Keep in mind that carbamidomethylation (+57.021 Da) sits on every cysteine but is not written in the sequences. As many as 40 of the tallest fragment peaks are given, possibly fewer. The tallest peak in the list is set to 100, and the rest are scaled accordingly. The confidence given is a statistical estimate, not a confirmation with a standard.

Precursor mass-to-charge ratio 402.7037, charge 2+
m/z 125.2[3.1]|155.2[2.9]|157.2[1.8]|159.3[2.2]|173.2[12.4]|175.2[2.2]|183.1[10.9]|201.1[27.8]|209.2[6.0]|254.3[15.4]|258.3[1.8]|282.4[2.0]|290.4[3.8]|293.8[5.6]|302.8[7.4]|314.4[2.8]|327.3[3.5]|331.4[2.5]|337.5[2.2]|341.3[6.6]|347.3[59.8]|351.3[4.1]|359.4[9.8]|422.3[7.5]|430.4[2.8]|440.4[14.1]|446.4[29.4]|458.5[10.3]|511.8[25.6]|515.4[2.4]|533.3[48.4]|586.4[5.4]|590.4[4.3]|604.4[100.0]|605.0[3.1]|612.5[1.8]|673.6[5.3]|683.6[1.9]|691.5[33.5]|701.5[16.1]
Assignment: LSASVGDR, near certain
Calculated monoisotopic mass: 803.4137 Da
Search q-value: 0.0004
Neutral mass: 803.393 Da
Specificity: one end was not made by the enzyme
Order taken from the database: none
Peak assignments: 175.2 is y1 | 290.4 is y2 | 347.3 is y3 | 446.4 is y4 | 533.3 is y5 | 604.4 is y6 | 302.8 is y6^2 | 691.5 is y7 | 201.1 is b2 | 359.4 is b4 | 458.5 is b5 | 586.4 is y6-H2O | 673.6 is y7-H2O | 183.1 is b2-H2O | 254.3 is b3-H2O | 341.3 is b4-H2O | 440.4 is b5-H2O | 612.5 is b7-H2O | 173.2 is a2 | 331.4 is a4 | 430.4 is a5

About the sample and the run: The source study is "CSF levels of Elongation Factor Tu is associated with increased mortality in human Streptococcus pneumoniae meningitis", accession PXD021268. The specimen is from Homo sapiens. Recorded for this sample: material: cerebrospinal fluid; clinical group: pneumococcal meningitis; time: hospital admission, before antibiotics. Digested with trypsin. Setup: LTQ Orbitrap, CID. Fragment tolerance: 0.5 m/z.